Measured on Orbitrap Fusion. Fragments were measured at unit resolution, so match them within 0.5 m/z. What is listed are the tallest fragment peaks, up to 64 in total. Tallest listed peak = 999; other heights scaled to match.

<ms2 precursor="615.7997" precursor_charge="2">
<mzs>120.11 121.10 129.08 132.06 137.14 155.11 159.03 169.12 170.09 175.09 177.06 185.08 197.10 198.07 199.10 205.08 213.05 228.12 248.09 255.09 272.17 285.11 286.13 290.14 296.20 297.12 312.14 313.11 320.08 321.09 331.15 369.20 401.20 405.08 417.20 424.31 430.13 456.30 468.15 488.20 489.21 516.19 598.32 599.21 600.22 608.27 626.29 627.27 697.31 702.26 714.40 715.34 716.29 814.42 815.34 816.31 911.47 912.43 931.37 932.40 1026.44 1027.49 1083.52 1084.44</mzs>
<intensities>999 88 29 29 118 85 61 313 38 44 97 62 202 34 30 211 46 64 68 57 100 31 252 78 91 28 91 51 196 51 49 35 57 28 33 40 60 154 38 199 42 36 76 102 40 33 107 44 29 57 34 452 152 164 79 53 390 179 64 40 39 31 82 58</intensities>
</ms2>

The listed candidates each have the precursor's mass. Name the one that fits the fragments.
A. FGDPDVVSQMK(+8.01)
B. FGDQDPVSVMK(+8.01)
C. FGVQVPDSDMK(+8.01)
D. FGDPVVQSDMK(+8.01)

D; FGDPVVQSDMK(+8.01).

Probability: 99%
What each peak is: y1-H2O at 137.14; y1 at 155.11; a2 at 177.06; b2 at 205.08; y2 at 286.13; b3 at 320.08; y3 at 401.20; b4 at 417.20; y8++ at 456.30; y4 at 488.20; y4 iso1 at 489.21; b5 at 516.19; y5-NH3 at 599.21; y5-NH3 iso1 at 600.22; y6-H2O at 697.31; y6 at 715.34; y6 iso1 at 716.29; y7 at 814.42; y7 iso1 at 815.34; y8 at 911.47; y8 iso1 at 912.43; y9 at 1026.44; y9 iso1 at 1027.49; y10 at 1083.52; y10 iso1 at 1084.44